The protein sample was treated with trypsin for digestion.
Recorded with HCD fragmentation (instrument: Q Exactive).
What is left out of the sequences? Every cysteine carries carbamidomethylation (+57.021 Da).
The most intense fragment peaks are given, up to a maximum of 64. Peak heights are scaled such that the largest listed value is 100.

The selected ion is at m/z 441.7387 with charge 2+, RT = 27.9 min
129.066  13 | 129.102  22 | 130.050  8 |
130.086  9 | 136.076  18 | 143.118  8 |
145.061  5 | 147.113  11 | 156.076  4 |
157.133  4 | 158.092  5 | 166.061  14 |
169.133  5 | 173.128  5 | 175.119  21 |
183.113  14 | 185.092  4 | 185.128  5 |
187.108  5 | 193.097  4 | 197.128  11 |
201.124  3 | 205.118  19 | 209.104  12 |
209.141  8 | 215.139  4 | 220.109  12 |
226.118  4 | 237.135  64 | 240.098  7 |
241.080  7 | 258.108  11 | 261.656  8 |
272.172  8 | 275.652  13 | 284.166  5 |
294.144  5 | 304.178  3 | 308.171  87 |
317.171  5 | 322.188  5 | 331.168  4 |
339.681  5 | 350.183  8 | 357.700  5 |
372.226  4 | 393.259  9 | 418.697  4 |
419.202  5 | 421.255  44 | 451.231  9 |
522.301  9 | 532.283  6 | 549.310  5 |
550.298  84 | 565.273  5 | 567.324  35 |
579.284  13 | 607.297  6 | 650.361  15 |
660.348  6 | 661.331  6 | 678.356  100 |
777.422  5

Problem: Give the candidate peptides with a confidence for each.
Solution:
* VHALEQVS (near certain, 98%)

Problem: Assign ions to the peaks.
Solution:
* 157.133 = internal-AL-CO
* 185.128 = internal-AL
* 187.108 = y2-H2O
* 205.118 = y2
* 209.104 = internal-HA
* 209.141 = a2
* 237.135 = b2
* 240.098 = internal-EQ-H2O
* 258.108 = internal-EQ
* 275.652 = b5^2
* 308.171 = b3
* 322.188 = internal-HAL
* 331.168 = b6-NH3^2
* 339.681 = b6^2
* 393.259 = a4
* 421.255 = b4
* 451.231 = internal-HALE
* 522.301 = a5
* 532.283 = b5-H2O
* 550.298 = b5
* 650.361 = a6
* 660.348 = b6-H2O
* 661.331 = b6-NH3
* 678.356 = b6
* 777.422 = b7

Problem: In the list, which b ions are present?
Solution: b2, b3, b4, b5, b6 and b7.

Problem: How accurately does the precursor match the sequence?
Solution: Using the theoretical m/z of 441.7376, one obtains an error of +2.5 ppm.

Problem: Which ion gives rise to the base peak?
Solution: It is b6 at m/z 678.356: the first 6 residues (VHALEQ), charge 1+.